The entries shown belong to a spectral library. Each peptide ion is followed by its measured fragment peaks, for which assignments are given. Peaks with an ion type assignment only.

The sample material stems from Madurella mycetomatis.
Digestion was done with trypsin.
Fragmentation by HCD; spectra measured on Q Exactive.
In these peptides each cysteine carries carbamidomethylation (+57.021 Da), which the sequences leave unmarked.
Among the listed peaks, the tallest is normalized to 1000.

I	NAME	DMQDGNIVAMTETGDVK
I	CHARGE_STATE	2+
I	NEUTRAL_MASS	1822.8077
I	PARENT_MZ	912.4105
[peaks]
147.113 235 [y1]
172.072 125 [int(GN)]
213.088 191 [int(TE-H2O)]
219.080 876 [a2]
229.064 143 [b2-H2O]
231.097 221 [int(TE)]
244.093 435 [int(QD)]
246.181 758 [y2]
247.074 308 [b2]
260.106 151 [int(MQ)]
274.104 316 [int(TGD)]
287.099 291 [int(DGN)]
343.198 107 [y3-H2O]
361.210 190 [y3]
375.135 266 [b3]
400.184 294 [int(DGNI)]
415.158 322 [int(QDGN)]
418.229 482 [y4]
490.160 114 [b4]
519.278 668 [y5]
547.182 170 [b5]
630.307 116 [y6-H2O]
644.196 289 [b6-NH3]
648.316 360 [y6]
661.224 151 [b6]
749.372 590 [y7]
757.275 117 [b7-NH3]
880.405 497 [y8]
933.433 139 [y9-H2O]
951.445 938 [y9]
1032.502 142 [y10-H2O]
1050.512 1000 [y10]
1163.598 222 [y11]
Chance of being right: 0.99

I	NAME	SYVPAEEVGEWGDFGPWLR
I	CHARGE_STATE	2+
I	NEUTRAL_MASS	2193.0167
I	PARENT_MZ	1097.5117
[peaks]
141.102 238 [int(PA-CO)]
155.081 136 [int(GP)]
159.091 108 [imm. W]
169.097 277 [int(PA)]
175.119 151 [y1]
223.107 563 [a2]
251.102 303 [b2]
298.140 356 [int(PAE)]
427.182 564 [int(PAEE)]
775.418 869 [y6]
947.472 397 [y8]
1133.549 411 [y9]
1262.605 243 [y10]
1319.621 1000 [y11]
1418.677 276 [y12]
1419.692 347 [y12 13C]
1844.859 445 [y16]
Chance of being right: 0.99

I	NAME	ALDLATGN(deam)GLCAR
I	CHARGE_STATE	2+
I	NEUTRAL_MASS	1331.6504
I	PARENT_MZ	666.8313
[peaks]
157.134 538 [a2]
158.092 71 [y1-NH3]
173.092 82 [int(AT)]
175.119 174 [y1]
185.128 411 [b2]
201.124 296 [int(LD-CO)]
204.079 57 [int(CA-CO)]
229.117 245 [int(LD)]
232.075 58 [int(CA)]
246.155 56 [y2]
300.155 895 [b3]
389.160 67 [y3-NH3]
451.715 67 [y9-H2O++]
519.272 77 [y4]
576.292 1000 [y5]
674.296 69 [y6-NH3]
691.318 281 [y6]
731.313 92 [y7-NH3]
748.339 515 [y7]
849.387 598 [y8]
920.418 394 [y9]
1033.502 164 [y10]
1148.544 97 [y11]
Chance of being right: 0.99